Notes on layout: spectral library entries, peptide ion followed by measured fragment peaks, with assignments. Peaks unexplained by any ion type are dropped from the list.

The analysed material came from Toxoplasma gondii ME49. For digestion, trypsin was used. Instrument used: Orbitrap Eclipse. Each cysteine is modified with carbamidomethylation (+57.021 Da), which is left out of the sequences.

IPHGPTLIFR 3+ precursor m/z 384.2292
mz:86.096 int:999 = imm L/I, mz:110.071 int:445 = imm H, mz:112.087 int:58 = imm R-NH3, mz:120.081 int:264 = imm F,
mz:127.086 int:34 = int GP-CO, mz:155.082 int:46 = int GP, mz:158.092 int:128 = y1-NH3, mz:167.092 int:42 = int HG-CO,
mz:175.119 int:588 = y1, mz:183.149 int:40 = a2, mz:195.088 int:216 = int HG, mz:207.124 int:151 = int PH-CO,
mz:211.144 int:40 = b2, mz:233.165 int:93 = int IF-CO, mz:235.119 int:639 = int PH, mz:238.119 int:82 = int GPT-H2O,
mz:256.130 int:49 = int GPT, mz:261.161 int:39 = int IF, mz:292.141 int:124 = int PHG, mz:305.161 int:286 = y2-NH3,
mz:322.188 int:691 = y2, mz:330.193 int:66 = b3-H2O, mz:348.203 int:87 = b3, mz:369.213 int:41 = int GPTL,
mz:393.188 int:46 = int HGPT, mz:405.225 int:80 = b4, mz:418.245 int:50 = y3-NH3, mz:435.272 int:745 = y3,
mz:462.259 int:56 = y8-NH3++, mz:470.773 int:122 = y8++, mz:471.273 int:133 = y8++ isotope, mz:490.243 int:57 = int PHGPT,
mz:548.356 int:222 = y4, mz:575.330 int:69 = a6, mz:585.315 int:163 = b6-H2O, mz:603.325 int:128 = b6,
mz:649.402 int:77 = y5, mz:688.412 int:36 = a7, mz:716.411 int:50 = b7, mz:746.456 int:218 = y6,
mz:785.467 int:56 = y7-H2O, mz:803.477 int:513 = y7, mz:940.532 int:55 = y8
Match confidence: confident

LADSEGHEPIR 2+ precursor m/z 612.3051
mz:86.096 int:234 = imm L/I, mz:110.071 int:163 = imm H, mz:157.133 int:280 = a2, mz:175.119 int:256 = y1,
mz:185.128 int:247 = b2, mz:195.087 int:262 = int GH, mz:300.155 int:163 = b3, mz:326.184 int:67 = y5++,
mz:354.695 int:153 = y6++, mz:385.256 int:571 = y3, mz:387.189 int:60 = b4, mz:462.731 int:449 = y8++,
mz:511.244 int:162 = y9-H2O++, mz:514.300 int:244 = y4, mz:520.246 int:795 = y9++, mz:555.764 int:898 = y10++,
mz:651.359 int:180 = y5, mz:682.316 int:76 = a7, mz:708.381 int:692 = y6, mz:710.313 int:120 = b7,
mz:837.423 int:378 = y7, mz:839.355 int:223 = b8, mz:924.455 int:495 = y8, mz:1039.482 int:999 = y9,
mz:1049.494 int:59 = b10, mz:1110.523 int:302 = y10
Match confidence: confident

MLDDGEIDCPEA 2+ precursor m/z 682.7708
mz:104.052 int:63 = imm M, mz:133.042 int:105 = imm C(cam), mz:201.087 int:145 = y2-H2O, mz:217.137 int:270 = a2,
mz:245.133 int:117 = b2, mz:288.084 int:56 = int DDG, mz:298.140 int:217 = y3-H2O, mz:302.098 int:95 = int DGE,
mz:316.151 int:999 = y3, mz:360.160 int:118 = b3, mz:387.131 int:101 = int CPE, mz:389.149 int:69 = int IDC,
mz:415.184 int:59 = int DGEI, mz:417.127 int:174 = int DDGE, mz:475.186 int:100 = b4, mz:476.182 int:167 = y4,
mz:633.256 int:66 = a6, mz:643.244 int:99 = b6-H2O, mz:661.251 int:330 = b6, mz:774.338 int:141 = b7,
mz:889.357 int:129 = b8, mz:1031.391 int:72 = b9-H2O, mz:1049.395 int:87 = b9
Match confidence: confident

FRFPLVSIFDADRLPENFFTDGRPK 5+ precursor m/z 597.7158
mz:120.080 int:725 = imm F, mz:173.128 int:537 = int SI-CO, mz:201.123 int:139 = int SI, mz:244.165 int:58 = y2,
mz:263.103 int:69 = int FD, mz:274.652 int:61 = b4++, mz:287.149 int:82 = b2-NH3, mz:304.176 int:100 = b2,
mz:337.184 int:58 = y6++, mz:341.146 int:49 = int PEN, mz:380.731 int:76 = b6++, mz:410.720 int:91 = y7++,
mz:423.251 int:47 = a3, mz:451.245 int:391 = b3, mz:457.288 int:334 = y4, mz:572.315 int:231 = y5,
mz:633.387 int:311 = a5, mz:654.323 int:64 = y11++, mz:661.383 int:999 = b5, mz:673.363 int:719 = y6,
mz:675.665 int:170 = y17+++, mz:676.000 int:267 = y17+++ isotope, mz:732.455 int:150 = a6, mz:742.368 int:47 = y19+++,
mz:742.707 int:117 = y19+++ isotope, mz:760.449 int:239 = b6, mz:788.916 int:88 = y13++, mz:820.431 int:451 = y7,
mz:829.471 int:253 = b7-H2O, mz:846.429 int:49 = y14++, mz:847.480 int:224 = b7, mz:873.436 int:62 = y15-NH3++,
mz:881.949 int:248 = y15++, mz:930.950 int:92 = y16-NH3++, mz:939.466 int:316 = y16++, mz:960.568 int:70 = b8,
mz:967.501 int:107 = y8, mz:1003.990 int:74 = y17-H2O++, mz:1004.487 int:144 = y17-NH3++, mz:1012.994 int:562 = y17++,
mz:1081.549 int:76 = y9, mz:1307.638 int:51 = y11
Match confidence: confident